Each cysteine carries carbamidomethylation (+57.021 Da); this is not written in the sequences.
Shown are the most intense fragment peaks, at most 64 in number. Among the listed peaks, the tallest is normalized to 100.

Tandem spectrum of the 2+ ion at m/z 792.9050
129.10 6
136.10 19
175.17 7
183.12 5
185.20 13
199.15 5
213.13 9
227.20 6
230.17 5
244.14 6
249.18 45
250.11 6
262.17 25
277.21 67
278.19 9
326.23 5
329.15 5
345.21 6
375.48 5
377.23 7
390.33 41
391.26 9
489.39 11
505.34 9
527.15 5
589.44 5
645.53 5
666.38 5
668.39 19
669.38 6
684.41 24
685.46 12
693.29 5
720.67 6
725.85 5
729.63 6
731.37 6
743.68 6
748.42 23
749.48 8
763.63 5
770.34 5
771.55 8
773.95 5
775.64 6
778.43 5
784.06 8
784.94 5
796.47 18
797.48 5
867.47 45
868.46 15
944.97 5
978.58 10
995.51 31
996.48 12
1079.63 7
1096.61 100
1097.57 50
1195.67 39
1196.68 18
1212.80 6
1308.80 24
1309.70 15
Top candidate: YLLVTQAQYQDSR [very strong, 99%]
Theoretical neutral mass: 1583.7944 Da | Precursor mass error: +0.7 ppm | Explained intensity: 72% | Bonds covered: 11 of 12 | Protein: Clu domain-containing protein (TGME49_240380, S8F7I2) | Location: 4474-4486 | Measured neutral mass: 1583.795 Da | Order taken from the database: Y1-L2
Assignments: 1096.61 -> y9, 277.21 -> b2, 1097.57 -> y9 M+1, 867.47 -> y7, 249.18 -> a2, 390.33 -> b3, 1195.67 -> y10, 995.51 -> y8, 262.17 -> y2, 1308.80 -> y11, 668.39 -> y5, 796.47 -> y6, 1196.68 -> y10 M+1, 1309.70 -> y11 M+1, 868.46 -> y7 M+1, 996.48 -> y8 M+1, 489.39 -> b4, 978.58 -> y8-NH3, 391.26 -> b3 M+1, 505.34 -> y4, 784.06 -> prec-H2O++, 771.55 -> b7-H2O, 1079.63 -> y9-NH3, 377.23 -> y3, 175.17 -> y1, 244.14 -> y2-H2O, 669.38 -> y5 M+1, 797.48 -> y6 M+1, 778.43 -> y6-H2O

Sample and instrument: Derived from Toxoplasma gondii. Enzymatic digestion was performed using trypsin. For these measurements the instrument was Orbitrap Eclipse. Fragments were measured at unit resolution, so match them within 0.5 m/z.